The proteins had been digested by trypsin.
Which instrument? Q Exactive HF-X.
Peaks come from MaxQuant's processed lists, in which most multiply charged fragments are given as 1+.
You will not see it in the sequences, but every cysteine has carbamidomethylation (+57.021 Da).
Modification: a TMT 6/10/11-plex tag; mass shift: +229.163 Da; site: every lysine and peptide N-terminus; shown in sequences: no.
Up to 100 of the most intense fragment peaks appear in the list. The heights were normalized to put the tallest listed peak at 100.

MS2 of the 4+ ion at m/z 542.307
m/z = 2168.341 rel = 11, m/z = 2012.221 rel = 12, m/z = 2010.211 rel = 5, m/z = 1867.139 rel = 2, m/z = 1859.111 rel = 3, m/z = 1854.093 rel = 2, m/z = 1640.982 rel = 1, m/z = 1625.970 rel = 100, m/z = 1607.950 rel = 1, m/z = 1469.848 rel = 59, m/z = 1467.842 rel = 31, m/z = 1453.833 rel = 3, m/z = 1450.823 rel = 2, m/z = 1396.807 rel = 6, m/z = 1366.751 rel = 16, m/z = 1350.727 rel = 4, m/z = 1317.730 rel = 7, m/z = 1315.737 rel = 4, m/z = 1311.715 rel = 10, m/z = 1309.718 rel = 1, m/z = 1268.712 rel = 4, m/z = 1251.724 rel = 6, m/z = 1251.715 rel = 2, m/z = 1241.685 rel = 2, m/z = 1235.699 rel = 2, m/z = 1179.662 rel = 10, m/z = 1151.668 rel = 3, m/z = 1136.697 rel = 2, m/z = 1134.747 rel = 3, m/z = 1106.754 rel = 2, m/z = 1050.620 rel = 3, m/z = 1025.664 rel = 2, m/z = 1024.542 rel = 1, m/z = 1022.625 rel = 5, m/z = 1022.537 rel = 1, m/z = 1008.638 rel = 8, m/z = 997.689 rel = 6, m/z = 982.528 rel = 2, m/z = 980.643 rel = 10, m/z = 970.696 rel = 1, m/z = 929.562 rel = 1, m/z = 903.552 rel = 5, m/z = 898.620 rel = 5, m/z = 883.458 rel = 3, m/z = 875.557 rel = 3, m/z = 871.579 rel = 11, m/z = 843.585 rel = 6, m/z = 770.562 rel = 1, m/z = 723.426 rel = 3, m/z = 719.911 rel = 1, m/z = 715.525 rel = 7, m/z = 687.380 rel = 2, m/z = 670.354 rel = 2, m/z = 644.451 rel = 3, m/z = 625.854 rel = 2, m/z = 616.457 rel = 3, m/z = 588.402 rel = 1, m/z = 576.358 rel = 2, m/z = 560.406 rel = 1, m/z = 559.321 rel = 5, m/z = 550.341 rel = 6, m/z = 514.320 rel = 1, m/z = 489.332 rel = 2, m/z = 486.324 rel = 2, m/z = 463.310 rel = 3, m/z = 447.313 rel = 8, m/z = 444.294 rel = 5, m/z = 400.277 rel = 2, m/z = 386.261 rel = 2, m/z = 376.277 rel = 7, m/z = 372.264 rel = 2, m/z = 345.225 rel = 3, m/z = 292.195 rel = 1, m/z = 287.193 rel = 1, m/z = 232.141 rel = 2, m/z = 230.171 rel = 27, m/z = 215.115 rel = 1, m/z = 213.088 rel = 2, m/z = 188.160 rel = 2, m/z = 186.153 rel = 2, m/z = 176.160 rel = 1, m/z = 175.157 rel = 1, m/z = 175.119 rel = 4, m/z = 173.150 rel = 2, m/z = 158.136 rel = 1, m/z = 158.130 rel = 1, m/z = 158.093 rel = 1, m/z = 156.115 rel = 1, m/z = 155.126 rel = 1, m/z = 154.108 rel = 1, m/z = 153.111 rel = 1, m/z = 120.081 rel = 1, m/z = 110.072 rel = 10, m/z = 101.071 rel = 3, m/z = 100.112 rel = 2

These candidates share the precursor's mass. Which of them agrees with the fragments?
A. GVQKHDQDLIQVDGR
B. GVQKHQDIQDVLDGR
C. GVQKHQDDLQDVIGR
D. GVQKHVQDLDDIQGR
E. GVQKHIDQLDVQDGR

GVQKHQDDLQDVIGR (C). The b and y ion matches total 10 for A, 10 for B, 14 for C, 7 for D and 7 for E.

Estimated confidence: high, 99%
Peak annotations: y1 175.119 | y2 232.141 | y3 345.225 | y4 444.294 | y5 559.321 | y6 687.380 | b1 287.193 | b2 386.261 | b3 514.320 | b4 871.579 | b5 1008.638 | b6 1136.697 | b7 1251.724 | b8 1366.751 | y1-NH3 158.093 | y2-NH3 215.115 | y6-NH3 670.354 | a3 486.324 | a4 843.585 | a5 980.643 | imm(Q) 101.071 | imm(H) 110.072 | tag ion 230.171